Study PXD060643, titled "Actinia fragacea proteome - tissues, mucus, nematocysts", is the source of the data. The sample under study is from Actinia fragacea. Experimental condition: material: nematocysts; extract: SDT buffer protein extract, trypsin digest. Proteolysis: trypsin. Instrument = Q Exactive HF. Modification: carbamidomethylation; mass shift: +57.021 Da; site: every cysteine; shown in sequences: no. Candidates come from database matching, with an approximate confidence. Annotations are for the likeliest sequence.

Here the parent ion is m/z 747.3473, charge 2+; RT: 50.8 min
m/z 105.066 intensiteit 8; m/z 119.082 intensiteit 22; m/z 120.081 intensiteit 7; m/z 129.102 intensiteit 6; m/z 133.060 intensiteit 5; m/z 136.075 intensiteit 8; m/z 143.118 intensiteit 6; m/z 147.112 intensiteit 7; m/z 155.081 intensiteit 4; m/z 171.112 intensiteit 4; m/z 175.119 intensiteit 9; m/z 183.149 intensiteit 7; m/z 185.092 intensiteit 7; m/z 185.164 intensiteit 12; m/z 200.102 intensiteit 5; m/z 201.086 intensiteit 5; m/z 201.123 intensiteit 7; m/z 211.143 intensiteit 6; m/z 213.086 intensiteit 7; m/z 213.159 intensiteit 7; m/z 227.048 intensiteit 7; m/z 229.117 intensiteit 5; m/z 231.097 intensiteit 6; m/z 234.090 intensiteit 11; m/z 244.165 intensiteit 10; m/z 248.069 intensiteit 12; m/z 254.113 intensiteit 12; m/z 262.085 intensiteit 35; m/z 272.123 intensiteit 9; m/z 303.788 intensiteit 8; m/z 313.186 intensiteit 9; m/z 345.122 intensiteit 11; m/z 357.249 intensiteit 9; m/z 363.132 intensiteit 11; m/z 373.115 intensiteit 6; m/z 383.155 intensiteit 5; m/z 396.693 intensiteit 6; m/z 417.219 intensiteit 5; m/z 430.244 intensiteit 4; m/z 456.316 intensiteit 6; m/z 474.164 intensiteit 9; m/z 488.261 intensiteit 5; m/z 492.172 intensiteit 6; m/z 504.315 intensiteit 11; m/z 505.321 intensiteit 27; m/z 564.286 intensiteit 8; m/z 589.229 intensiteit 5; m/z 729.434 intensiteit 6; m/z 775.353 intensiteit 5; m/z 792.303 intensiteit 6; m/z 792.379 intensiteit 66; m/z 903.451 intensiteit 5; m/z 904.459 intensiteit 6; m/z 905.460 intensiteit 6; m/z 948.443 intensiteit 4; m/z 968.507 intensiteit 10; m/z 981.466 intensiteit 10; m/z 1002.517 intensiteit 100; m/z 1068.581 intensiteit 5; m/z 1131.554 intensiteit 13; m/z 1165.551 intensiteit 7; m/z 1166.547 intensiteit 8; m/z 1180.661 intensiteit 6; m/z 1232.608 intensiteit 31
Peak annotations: Imm-F (120.081), y1 (175.119), int(PI-CO) (183.149), int(PI) (211.143), int(TE-H2O) (213.086), int(TE) (231.097), a2 (234.090), b2 (262.085), b3-H2O (345.122), b3 (363.132), y7(2+) (396.693), y4 (417.219), b4-H2O (474.164), b4 (492.172), y5 (564.286), b5 (589.229), y7-NH3 (775.353), y7 (792.379), y8 (905.460), y9 (1002.517), y10 (1131.554), y11 (1232.608)
Top hit: TCTEPIPMFGGQR [near certain]
Modifications: only the fixed ones; Monoisotopic mass: 1492.6803 Da; Share of listed intensity explained: 53%; Bond coverage: 8 of 12; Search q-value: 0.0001; Protein: Uncharacterized protein LOC116292757 (LOC116292757, A0A6P8HHW8); Observed mass: 1492.680 Da; Order not shown by the fragments: T1-C2, P7-M8, G10-Q12